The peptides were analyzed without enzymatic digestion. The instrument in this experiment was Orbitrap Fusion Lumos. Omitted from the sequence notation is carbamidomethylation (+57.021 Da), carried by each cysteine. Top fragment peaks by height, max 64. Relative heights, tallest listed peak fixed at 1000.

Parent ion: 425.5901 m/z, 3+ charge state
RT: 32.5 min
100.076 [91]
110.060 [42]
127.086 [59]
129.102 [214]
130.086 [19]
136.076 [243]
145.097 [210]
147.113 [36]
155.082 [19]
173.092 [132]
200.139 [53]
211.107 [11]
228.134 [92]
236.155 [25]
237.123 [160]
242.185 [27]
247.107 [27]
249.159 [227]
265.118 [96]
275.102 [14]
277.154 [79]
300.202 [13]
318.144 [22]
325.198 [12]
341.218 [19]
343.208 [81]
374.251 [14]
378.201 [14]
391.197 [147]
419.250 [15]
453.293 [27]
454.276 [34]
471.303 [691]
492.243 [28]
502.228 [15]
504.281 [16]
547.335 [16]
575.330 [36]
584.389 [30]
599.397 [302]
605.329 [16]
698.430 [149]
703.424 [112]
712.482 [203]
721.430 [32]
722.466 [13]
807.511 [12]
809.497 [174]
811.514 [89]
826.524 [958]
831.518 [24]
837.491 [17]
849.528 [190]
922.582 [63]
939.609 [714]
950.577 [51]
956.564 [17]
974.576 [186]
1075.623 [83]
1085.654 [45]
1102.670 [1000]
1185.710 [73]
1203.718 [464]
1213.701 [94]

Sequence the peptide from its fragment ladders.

In neutral form, the 3+ precursor at m/z 425.5901 has a mass of 1273.748 Da.

y series, read from the C-terminus, starting from water plus a proton (19.018):
y1 147.113: +128.095 = K
y3 374.251: +227.138 = a gap consistent with A + R, or L/I + N, or Q + V
y4 471.303: +97.052 = P
y5 599.397: +128.094 = K
y6 712.482: +113.085 = L/I
y7 826.524: +114.042 = N
y8 939.609: +113.085 = L/I
y9 1102.670: +163.061 = Y
y10 1203.718: +101.048 = T
From: last y ion; to: whole peptide (MH+); difference: 71.04 = A

Result: ATYLNLKP<gap 227.138>K, incomplete where a mass is shown. Leu and Ile weigh the same, so both are written L.

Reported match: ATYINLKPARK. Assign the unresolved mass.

227.138: AR, 227.138 by calculation
Whole peptide: calculated 1273.751 Da, measured 1273.748.

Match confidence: 99%
Labelled peaks: 147.113 (y1) | 374.251 (y3) | 471.303 (y4) | 236.155 (y4^2+) | 599.397 (y5) | 300.202 (y5^2+) | 712.482 (y6) | 826.524 (y7) | 939.609 (y8) | 1102.670 (y9) | 1203.718 (y10) | 173.092 (b2) | 129.102 (y1-H2O) | 130.086 (y1-NH3) | 453.293 (y4-H2O) | 454.276 (y4-NH3) | 809.497 (y7-NH3) | 922.582 (y8-NH3) | 1085.654 (y9-NH3) | 1185.710 (y10-H2O) | 155.082 (b2-H2O) | 318.144 (b3-H2O) | 145.097 (a2) | 200.139 (int(IN-CO)) | 228.134 (int(IN)) | 237.123 (int(TY-CO)) | 242.185 (int(LK)) | 247.107 (int(TY-H2O)) | 249.159 (int(YI-CO)) | 265.118 (int(TY)) | 277.154 (int(YI)) | 325.198 (int(PAR)) | 341.218 (int(INL)) | 378.201 (int(TYI)) | 391.197 (int(YIN)) | 492.243 (int(TYIN)) | 504.281 (int(YINL)) | 136.076 (immonium Y)